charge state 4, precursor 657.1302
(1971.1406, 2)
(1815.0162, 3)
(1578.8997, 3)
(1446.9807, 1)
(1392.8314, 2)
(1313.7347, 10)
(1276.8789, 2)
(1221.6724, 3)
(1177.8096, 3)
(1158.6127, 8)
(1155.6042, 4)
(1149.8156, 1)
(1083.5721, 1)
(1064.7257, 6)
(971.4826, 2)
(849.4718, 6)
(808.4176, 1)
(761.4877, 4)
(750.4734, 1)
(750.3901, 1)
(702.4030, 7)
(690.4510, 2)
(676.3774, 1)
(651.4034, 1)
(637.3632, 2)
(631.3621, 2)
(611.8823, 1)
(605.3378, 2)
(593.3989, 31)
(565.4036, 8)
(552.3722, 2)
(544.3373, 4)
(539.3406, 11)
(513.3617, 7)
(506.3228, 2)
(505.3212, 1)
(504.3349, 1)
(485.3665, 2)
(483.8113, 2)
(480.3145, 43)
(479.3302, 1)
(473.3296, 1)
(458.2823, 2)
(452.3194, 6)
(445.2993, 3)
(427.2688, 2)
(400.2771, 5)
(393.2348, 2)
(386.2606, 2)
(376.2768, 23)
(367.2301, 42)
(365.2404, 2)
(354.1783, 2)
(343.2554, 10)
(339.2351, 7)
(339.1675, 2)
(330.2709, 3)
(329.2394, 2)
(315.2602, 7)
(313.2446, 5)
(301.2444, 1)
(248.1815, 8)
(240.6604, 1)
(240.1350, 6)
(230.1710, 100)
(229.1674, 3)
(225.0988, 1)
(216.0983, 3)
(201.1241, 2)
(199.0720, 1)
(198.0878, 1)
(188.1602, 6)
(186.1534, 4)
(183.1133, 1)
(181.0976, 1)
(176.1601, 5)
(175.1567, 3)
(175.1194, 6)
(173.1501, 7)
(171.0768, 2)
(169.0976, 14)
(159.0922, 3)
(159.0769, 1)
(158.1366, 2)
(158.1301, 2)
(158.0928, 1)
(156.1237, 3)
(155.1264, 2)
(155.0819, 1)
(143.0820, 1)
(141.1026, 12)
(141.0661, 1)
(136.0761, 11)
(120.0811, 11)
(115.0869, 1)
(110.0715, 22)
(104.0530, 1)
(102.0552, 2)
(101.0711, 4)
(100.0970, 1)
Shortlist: {"[+229.1629]-HLIPAANTGESK[+229.1629]VFYYK[+229.1629]": 0.99}
Modifications: a TMT 6/10/11-plex tag on the N-terminus, a TMT 6/10/11-plex tag on K12 and a TMT 6/10/11-plex tag on K17
Chemical formula: C115[13C]12H196N25[15N]3O31
Theoretical neutral mass: 2624.4935 Da
Mass error: -0.7 ppm
Bonds covered: 11 of 16
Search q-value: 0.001
Protein: 14-3-3 protein epsilon (YWHAE, P62258)
Position in protein: 107-123
Taxon: Homo sapiens
Precursor neutral mass: 2624.492 Da
Annotated peaks:
  102.0552 imm(E)
  110.0715 imm(H)
  115.0869 int(AA-CO)
  120.0811 imm(F)
  136.0761 imm(Y)
  141.0661 int(TG-H2O)
  141.1026 int(PA-CO)
  143.0820 int(AA)
  159.0769 int(TG)
  169.0976 int(PA)
  198.0878 int(NT-H2O)
  216.0983 int(NT)
  230.1710 cleaved tag
  240.1350 int(PAA)
  240.6604 b2 2+
  339.2351 a1
  354.1783 int(PAAN)
  367.2301 b1
  376.2768 y1
  445.2993 int(SK[+229.1629])
  452.3194 a2
  480.3145 b2
  539.3406 y2
  565.4036 a3
  593.3989 b3
  631.3621 int(GESK[+229.1629])
  690.4510 b4
  702.4030 y3
  761.4877 b5
  849.4718 y4
  1392.8314 y7
  1578.8997 y9

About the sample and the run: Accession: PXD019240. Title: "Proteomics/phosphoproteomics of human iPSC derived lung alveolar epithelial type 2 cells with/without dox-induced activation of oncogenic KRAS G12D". Sample species: Homo sapiens. Experimental condition: strain: iPSC line with NKX2-1 GFP and SFTPC tdTomato reporters; material: iPSC-derived alveolar epithelial type 2 cells; genotype: doxycycline-inducible KRAS G12D in AAVS1; extract: whole proteome; tmt mix: doxycycline vs vehicle. Proteolysis: trypsin. Mass spectrometer: Q Exactive HF-X. Charge deconvolution was applied to those fragments whose charge was readable.